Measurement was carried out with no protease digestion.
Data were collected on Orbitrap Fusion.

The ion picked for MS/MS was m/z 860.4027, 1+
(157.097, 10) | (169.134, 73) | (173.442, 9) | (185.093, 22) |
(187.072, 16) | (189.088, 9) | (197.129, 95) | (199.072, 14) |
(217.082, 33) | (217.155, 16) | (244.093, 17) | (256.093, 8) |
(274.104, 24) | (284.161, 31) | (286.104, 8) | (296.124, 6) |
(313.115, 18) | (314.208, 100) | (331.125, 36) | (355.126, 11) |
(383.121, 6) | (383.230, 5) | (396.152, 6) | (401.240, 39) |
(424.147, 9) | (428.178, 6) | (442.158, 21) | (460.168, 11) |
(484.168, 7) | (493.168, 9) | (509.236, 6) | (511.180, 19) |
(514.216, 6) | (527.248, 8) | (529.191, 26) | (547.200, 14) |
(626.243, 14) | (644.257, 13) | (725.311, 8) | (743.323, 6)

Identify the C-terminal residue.
Valine (V).

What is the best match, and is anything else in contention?
SEGGESPVV
ID confidence: 99%

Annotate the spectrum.
217.155 -> y2 | 314.208 -> y3 | 401.240 -> y4 | 217.082 -> b2 | 274.104 -> b3 | 331.125 -> b4 | 460.168 -> b5 | 547.200 -> b6 | 644.257 -> b7 | 743.323 -> b8 | 383.230 -> y4-H2O | 313.115 -> b4-H2O | 442.158 -> b5-H2O | 529.191 -> b6-H2O | 626.243 -> b7-H2O | 725.311 -> b8-H2O | 189.088 -> a2 | 157.097 -> int(SP-CO) | 169.134 -> int(PV-CO) | 185.093 -> int(SP) | 187.072 -> int(EG) | 197.129 -> int(PV) | 244.093 -> int(EGG) | 284.161 -> int(SPV)

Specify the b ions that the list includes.
b2, b3, b4, b5, b6, b7 and b8.

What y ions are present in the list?
y2, y3 and y4.

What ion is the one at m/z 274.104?
m/z 274.104 corresponds to b3, i.e. the first 3 residues (SEG), charge 1+.